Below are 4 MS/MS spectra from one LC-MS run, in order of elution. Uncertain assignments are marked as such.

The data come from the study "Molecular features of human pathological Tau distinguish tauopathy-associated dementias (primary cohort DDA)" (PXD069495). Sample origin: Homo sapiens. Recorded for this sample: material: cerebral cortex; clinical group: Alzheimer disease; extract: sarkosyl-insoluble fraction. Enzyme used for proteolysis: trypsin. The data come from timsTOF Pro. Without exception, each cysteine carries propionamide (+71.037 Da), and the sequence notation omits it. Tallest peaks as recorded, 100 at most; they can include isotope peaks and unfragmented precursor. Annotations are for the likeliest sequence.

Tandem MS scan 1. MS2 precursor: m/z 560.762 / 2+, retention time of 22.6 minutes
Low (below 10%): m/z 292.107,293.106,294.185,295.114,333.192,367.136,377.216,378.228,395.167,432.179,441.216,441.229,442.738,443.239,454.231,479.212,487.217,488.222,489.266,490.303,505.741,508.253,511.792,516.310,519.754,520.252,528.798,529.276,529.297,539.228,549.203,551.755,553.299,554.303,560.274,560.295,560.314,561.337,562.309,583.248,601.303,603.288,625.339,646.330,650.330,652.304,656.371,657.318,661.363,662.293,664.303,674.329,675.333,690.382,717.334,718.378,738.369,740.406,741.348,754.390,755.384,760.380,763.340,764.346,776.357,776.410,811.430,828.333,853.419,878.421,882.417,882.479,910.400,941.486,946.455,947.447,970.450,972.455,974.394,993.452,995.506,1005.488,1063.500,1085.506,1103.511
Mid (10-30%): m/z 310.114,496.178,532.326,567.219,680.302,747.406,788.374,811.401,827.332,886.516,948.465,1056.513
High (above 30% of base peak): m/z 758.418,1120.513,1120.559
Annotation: y2 +FK = 294.185, y3 +M[Oxidation] = 441.216, y5 +AI = 625.339, y6 +E = 754.390, y7 +G = 811.401, y8 +H = 948.465, y9 +G = 1005.488, b3 +DGH = 310.114, b4 +G = 367.136, b5 +E = 496.178, b6 +A = 567.219, b7 +I = 680.302, b8 +M[Oxidation] = 827.332, b9 +F = 974.394, y3-CH4SO = 377.216, y4-CH4SO = 490.303, y5-CH4SO = 561.337, y6-CH4SO = 690.382, y7-CH4SO = 747.406, y9-CH4SO = 941.486, b3-H2O = 292.107, b6-H2O = 549.203, b7-H2O = 662.293, b8-CH4SO = 763.340, b9-CH4SO = 910.400, a7 = 652.304, parent-H2O++ = 551.755, parent = 1120.513, internal HGEA = 395.167, b8 isotope = 828.333
Best hit: DGHGEAIM[Oxidation]FK
Reliability: 99%
Mods: oxidation on M8 | Elemental formula: C48H73N13O16S | Bonds covered: 9 of 9 | Taxon: Homo sapiens | Precursor neutral mass: 1119.509 Da

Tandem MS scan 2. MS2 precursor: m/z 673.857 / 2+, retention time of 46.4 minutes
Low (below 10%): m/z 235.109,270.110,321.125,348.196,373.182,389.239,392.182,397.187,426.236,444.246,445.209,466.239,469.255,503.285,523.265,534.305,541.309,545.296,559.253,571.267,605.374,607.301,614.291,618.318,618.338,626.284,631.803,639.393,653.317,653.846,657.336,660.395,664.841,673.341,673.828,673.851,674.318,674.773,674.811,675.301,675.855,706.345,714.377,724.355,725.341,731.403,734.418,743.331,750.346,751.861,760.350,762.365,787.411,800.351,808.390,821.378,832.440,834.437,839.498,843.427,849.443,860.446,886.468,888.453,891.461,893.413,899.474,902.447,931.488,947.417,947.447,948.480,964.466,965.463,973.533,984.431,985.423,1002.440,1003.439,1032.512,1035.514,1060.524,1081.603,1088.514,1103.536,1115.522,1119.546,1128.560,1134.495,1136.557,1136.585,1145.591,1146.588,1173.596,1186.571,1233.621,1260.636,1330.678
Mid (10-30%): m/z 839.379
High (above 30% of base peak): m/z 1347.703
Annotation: y3 +ELK = 389.239, y6 +SAL = 660.395, y7 +C = 834.437, y8 +G = 891.461, y9 +G = 948.480, y10 +S = 1035.514, y11 +T = 1136.557, y12 +P = 1233.621, y9-NH3++ = 466.239, y11-NH3 = 1119.546, parent-H2O++ = 664.841, parent++ = 673.851
Best hit: LPTSGGCSALELK
Reliability: 90%
Mods: only the fixed ones | Elemental formula: C57H99N15O20S | Bonds covered: 8 of 12 | Taxon: Homo sapiens | Precursor neutral mass: 1345.699 Da
Likely co-fragmented peptide: NIRDDEGFIIR, 2+, precursor 674.36. Ions: y5 = 605.374, b5 = 614.291, y6 = 734.418, b6 = 743.331, b7 = 800.351, y7 = 849.443, b8 = 947.417, b10 = 1173.596

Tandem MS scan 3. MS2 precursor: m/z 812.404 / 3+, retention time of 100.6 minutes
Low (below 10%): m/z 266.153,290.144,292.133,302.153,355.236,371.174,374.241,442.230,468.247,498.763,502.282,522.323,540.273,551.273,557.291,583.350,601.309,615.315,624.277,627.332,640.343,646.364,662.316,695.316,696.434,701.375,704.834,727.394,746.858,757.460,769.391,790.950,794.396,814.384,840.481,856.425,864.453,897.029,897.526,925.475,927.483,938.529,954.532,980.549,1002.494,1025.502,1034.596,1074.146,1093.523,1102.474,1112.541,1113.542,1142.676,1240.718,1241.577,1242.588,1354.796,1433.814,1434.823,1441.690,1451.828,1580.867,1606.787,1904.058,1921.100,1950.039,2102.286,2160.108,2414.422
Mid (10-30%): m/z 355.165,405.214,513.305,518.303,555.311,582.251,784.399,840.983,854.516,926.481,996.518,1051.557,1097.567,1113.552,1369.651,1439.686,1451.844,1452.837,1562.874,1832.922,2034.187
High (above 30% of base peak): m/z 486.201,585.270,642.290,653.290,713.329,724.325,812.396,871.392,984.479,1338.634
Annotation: y11 = 1241.577, y12 +P = 1338.634, y13 +T = 1439.686, b8 = 996.518, b8++ = 498.763, b9 +T = 1097.567, b9-H2O++ = 540.273, y11 isotope = 1242.588
Best hit: KNPVCHFVTPLDGSVDVDEHR
Reliability: 60%
Precursor neutral mass: 2434.190 Da

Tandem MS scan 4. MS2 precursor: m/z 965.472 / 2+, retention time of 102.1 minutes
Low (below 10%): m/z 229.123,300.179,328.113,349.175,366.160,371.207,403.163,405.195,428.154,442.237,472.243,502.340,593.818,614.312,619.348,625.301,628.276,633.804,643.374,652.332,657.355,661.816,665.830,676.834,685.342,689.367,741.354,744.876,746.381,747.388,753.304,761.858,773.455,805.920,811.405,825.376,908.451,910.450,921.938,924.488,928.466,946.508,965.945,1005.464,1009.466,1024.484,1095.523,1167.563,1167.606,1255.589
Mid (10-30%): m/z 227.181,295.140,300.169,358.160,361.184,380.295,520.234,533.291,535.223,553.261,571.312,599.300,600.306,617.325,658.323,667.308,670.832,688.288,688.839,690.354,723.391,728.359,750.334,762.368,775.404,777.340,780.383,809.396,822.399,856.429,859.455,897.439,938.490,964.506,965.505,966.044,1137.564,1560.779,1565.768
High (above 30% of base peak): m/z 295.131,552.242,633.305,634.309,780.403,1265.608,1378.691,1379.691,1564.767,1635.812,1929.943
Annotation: y2 +FE = 295.131, y3 +A = 366.160, y4 +W = 552.242, b4 = 520.234, b5 +F = 667.308, b6 +I = 780.383, b7 +Q = 908.451, b10 +DIE = 1265.608, b10++ = 633.305, b11 +I = 1378.691, b12 +W = 1564.767, b13 +A = 1635.812, b6-H2O = 762.368, b8-H2O = 1005.464, b13-H2O++ = 809.396, internal DIE = 358.160, internal IWA = 371.207, internal WAF = 405.195, b10++ isotope = 633.804, b12 isotope = 1565.768
Best hit: KEDFFIQDIEIWAFE
Reliability: 99%
Mods: none | Elemental formula: C93H128N18O27 | Bonds covered: 8 of 14 | Taxon: Homo sapiens | Precursor neutral mass: 1928.929 Da